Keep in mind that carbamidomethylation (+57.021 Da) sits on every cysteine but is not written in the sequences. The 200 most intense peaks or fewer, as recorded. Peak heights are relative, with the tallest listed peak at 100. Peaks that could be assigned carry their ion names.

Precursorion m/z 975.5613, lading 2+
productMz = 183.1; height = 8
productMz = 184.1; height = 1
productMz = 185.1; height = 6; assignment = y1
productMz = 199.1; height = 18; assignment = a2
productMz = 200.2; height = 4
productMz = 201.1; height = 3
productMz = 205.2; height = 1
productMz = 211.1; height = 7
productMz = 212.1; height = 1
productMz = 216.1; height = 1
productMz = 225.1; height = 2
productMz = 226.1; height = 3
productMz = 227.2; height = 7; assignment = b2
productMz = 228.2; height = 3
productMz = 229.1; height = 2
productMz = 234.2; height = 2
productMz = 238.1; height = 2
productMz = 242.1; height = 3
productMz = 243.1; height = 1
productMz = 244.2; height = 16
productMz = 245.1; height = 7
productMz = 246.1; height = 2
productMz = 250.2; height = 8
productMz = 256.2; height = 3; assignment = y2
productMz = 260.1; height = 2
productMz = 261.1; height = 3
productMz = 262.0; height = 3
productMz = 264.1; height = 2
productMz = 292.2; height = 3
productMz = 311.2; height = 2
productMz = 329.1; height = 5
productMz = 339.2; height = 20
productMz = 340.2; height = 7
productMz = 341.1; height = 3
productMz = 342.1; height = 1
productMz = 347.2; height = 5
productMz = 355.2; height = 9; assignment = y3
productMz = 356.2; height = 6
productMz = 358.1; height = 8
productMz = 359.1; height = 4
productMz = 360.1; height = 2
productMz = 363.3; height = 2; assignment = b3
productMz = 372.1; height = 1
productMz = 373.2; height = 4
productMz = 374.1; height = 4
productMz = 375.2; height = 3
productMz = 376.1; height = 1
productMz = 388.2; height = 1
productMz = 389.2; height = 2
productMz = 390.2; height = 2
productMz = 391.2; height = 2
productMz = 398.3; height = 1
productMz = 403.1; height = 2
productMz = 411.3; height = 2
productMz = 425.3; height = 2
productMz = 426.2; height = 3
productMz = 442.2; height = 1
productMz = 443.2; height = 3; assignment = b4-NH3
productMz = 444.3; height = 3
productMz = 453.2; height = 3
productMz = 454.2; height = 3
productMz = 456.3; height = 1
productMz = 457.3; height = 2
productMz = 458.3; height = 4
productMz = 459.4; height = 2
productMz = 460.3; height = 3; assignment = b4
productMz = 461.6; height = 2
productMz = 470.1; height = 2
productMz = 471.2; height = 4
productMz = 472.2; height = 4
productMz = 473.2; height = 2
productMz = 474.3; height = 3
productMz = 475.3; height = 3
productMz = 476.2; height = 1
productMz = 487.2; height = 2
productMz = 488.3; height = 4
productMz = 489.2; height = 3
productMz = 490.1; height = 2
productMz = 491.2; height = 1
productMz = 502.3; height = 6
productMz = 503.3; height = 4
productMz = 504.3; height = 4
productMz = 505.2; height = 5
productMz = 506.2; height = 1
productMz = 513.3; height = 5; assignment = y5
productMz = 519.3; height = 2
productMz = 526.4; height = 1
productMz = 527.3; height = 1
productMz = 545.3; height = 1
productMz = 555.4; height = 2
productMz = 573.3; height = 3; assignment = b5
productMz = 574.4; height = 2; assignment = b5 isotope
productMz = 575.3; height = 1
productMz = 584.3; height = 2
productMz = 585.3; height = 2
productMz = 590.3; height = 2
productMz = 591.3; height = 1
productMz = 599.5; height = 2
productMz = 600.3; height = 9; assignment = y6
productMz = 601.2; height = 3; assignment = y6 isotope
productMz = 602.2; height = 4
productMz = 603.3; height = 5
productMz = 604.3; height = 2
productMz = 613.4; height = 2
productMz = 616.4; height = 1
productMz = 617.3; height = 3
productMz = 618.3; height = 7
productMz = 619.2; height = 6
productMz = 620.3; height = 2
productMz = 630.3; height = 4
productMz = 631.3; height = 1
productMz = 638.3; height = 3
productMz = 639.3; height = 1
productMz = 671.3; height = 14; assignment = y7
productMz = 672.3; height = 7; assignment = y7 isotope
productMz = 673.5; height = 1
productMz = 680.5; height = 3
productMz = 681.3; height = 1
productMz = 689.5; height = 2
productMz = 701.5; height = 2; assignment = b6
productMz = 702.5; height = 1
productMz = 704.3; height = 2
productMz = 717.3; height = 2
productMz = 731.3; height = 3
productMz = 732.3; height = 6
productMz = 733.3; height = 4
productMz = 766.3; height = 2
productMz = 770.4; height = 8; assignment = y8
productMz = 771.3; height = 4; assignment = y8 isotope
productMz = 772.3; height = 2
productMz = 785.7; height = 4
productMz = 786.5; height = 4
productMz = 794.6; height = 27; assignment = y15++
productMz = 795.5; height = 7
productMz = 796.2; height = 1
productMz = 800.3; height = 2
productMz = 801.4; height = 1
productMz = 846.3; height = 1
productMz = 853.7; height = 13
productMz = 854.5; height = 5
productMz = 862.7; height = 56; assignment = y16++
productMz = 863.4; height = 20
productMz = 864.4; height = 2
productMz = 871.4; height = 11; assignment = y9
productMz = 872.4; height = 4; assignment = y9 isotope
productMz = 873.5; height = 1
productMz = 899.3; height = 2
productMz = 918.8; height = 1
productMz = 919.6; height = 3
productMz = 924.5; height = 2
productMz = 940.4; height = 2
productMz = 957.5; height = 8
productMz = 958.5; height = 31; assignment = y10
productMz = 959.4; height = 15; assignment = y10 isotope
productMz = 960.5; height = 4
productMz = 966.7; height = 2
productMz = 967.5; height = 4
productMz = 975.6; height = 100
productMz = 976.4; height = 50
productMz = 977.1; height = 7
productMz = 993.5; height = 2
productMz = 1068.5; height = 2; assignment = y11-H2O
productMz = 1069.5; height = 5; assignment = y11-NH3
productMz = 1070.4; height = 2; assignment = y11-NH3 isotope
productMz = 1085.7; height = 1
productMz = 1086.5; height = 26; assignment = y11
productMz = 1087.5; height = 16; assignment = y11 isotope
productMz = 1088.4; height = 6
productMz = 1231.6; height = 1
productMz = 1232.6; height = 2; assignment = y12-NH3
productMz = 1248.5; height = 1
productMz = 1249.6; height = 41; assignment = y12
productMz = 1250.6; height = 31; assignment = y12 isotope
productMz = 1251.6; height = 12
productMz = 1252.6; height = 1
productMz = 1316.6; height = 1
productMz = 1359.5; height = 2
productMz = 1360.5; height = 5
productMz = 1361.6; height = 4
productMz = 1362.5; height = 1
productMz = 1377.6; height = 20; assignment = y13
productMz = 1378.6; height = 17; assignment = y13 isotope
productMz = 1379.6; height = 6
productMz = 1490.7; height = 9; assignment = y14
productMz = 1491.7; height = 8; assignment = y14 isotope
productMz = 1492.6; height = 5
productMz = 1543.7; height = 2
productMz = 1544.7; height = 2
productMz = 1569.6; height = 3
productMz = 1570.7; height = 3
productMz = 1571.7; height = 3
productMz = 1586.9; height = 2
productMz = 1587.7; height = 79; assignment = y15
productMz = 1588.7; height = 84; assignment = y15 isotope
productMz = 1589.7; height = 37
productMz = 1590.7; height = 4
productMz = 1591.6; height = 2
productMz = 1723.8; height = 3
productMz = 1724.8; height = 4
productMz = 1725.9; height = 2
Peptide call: IIK[Label:13C(6)15N(2)]PLQYQSTVASGTVAR[Label:13C(6)15N(4)]
Match confidence: confident
Modified residues: a heavy SILAC label on K3 and a heavy SILAC label on R18
Calculated monoisotopic mass: 1949.1065 Da
Intensity explained: 46%
Cleavages seen: 15 of 17
Protein match: Nucleolar GTP-binding protein 2 (GNL2, Q13823)
Precursor neutral mass: 1949.108 Da

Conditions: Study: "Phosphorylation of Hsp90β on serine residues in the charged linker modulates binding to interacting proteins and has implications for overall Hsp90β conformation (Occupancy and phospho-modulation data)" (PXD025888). Taxon: Homo sapiens. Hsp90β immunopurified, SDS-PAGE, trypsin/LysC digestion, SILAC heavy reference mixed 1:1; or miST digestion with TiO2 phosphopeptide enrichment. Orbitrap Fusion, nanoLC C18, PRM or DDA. These spectra were measured on Orbitrap Fusion. Fragment m/z values are accurate only to about 0.5.